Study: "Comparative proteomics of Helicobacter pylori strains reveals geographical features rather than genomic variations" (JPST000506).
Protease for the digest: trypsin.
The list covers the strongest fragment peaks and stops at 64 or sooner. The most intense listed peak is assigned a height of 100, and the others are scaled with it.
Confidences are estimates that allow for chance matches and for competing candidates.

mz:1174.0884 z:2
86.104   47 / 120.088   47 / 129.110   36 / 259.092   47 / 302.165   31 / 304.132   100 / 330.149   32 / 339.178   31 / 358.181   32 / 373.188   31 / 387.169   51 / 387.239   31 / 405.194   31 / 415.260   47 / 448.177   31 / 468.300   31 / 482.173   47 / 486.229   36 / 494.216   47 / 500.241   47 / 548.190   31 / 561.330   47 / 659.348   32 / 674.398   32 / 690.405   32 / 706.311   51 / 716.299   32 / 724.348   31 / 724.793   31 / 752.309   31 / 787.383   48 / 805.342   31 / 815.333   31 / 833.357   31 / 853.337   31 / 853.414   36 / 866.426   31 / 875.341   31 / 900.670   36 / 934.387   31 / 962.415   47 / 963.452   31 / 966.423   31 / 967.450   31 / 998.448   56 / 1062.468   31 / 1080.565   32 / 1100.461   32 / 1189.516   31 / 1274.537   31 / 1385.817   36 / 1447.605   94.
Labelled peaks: 561.330: y5 | 674.398: y6 | 1385.817: y13 | 482.173: b4 | 833.357: b7 | 962.415: b8 | 1189.516: b11 | 1447.605: b13 | 304.132: b3-H2O | 815.333: b7-H2O | 1100.461: b10-H2O
Possible identities:
- SSFC(cam)ITHEVGAEEILLGMLLK: 90%
Modified residues: carbamidomethylation on C4 | Calculated monoisotopic mass: 2346.1963 Da | Matched intensity: 26% | Residues the ladder does not order: S1-C4, I5-H7, V9-A11, G17-K21